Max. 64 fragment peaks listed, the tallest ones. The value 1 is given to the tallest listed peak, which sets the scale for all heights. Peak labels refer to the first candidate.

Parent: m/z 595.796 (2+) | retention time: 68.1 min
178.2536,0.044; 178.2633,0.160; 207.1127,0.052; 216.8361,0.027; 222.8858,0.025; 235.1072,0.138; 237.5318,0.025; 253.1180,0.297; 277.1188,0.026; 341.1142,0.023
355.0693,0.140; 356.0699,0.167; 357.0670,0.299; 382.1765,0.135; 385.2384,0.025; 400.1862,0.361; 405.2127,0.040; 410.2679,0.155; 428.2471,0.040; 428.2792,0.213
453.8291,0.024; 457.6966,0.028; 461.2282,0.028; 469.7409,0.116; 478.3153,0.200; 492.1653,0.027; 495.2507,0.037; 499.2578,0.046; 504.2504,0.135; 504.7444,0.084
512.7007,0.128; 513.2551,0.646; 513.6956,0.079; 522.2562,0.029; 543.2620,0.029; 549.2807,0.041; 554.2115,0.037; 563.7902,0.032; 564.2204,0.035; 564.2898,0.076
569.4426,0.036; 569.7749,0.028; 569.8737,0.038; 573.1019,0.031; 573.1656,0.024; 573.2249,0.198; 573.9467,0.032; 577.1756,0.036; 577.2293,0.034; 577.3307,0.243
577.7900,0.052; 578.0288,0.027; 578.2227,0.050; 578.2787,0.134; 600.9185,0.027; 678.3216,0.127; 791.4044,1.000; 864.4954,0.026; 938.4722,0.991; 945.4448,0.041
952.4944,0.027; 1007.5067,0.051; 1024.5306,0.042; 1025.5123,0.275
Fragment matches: 235.1072 y2-18, 253.1180 y2, 382.1765 y3-18, 400.1862 y3, 461.2282 b7-17^2+, 469.7409 b7^2+, 504.2504 b8-18^2+, 504.7444 b8-17^2+, 513.2551 b8^2+, 549.2807 b4, 678.3216 b5, 791.4044 b6, 938.4722 b7, 1025.5123 b8
Interpretation: RYTQEIFSF (confidence 0.99)
Chemical formula: C56H79N13O16
Share of listed intensity explained: 56%
Bonds covered: 5 of 8
Measured neutral mass: 1189.577 Da

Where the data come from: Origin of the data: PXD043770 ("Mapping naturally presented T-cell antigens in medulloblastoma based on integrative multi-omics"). Taxonomy: Homo sapiens. Experimental condition: material: brain tumor tissue; clinical group: medulloblastoma; extract: HLA class I immunoprecipitation (W6/32). No digest: the peptides were measured without adding a protease. Instrument and fragmentation method: Orbitrap Fusion Lumos, CID.